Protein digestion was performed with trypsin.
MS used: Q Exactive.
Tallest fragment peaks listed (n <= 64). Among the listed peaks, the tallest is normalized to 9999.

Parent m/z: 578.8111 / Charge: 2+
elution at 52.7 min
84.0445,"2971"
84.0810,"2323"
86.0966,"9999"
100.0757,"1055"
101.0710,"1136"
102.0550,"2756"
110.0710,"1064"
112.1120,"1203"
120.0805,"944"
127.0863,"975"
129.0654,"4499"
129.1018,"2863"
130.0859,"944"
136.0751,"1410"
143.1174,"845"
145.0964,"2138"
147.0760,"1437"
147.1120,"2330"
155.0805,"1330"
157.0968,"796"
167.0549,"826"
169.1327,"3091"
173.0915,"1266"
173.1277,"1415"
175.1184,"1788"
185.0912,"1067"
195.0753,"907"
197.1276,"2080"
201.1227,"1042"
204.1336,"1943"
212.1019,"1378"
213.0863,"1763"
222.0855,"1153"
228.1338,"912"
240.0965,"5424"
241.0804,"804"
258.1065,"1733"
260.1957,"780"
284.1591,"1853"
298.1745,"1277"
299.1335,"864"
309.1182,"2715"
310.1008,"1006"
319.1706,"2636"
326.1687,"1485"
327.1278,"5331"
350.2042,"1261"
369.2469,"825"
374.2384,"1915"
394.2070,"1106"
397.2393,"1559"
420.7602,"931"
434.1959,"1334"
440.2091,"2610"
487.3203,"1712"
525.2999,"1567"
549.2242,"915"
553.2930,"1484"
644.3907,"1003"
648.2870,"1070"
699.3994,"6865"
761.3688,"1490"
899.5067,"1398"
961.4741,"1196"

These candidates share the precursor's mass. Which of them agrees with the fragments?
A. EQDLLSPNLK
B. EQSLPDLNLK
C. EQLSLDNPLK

Final answer: B, EQSLPDLNLK. Matched b and y ions: 5 for A, 8 for B and 6 for C.

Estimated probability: 99%
Peak annotations: 84.0445 (imm. E-H2O); 84.0810 (imm. K-NH3); 86.0966 (imm. L/I); 101.0710 (imm. Q); 102.0550 (a1); 129.1018 (y1-H2O); 130.0859 (y1-NH3); 147.1120 (y1); 240.0965 (b2-H2O); 241.0804 (b2-NH3); 258.1065 (b2); 260.1957 (y2); 298.1745 (int. SLP); 326.1687 (int. LPD); 327.1278 (b3-H2O); 350.2042 (y6++); 374.2384 (y3); 440.2091 (b4-H2O); 487.3203 (y4); 553.2930 (int. PDLNL); 699.3994 (y6); 899.5067 (y8)